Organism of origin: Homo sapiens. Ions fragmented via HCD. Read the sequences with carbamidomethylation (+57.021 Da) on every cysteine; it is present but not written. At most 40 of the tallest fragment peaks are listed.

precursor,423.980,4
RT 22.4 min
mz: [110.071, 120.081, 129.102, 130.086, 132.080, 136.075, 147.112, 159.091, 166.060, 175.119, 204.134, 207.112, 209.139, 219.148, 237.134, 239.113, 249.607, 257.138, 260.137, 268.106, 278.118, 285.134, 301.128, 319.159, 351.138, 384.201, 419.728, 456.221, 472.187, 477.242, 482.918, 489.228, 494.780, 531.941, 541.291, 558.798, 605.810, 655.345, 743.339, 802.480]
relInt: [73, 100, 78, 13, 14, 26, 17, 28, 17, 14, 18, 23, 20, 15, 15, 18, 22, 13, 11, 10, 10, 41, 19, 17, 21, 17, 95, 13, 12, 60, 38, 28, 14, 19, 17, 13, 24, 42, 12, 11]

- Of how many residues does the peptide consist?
  Number of residues: 14.

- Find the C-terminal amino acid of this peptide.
  Arginine, R.

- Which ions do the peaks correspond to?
  110.071 -> Imm-H, 120.081 -> Imm-F, 136.075 -> Imm-Y, 175.119 -> y1, 209.139 -> HV-CO internal, 219.148 -> a2, 237.134 -> HV internal, 257.138 -> FH-CO internal, 285.134 -> FH internal, 384.201 -> b3, 419.728 -> y7²⁺, 477.242 -> y8²⁺, 482.918 -> y12³⁺, 531.941 -> y13³⁺, 541.291 -> y9²⁺, 605.810 -> y10²⁺, 655.345 -> y11²⁺

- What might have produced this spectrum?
  VFHVEKN(+0.98)GRYSISR
Certainty: 0.90

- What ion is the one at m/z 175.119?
  m/z 175.119 is y1: the last residue (R), charge 1+.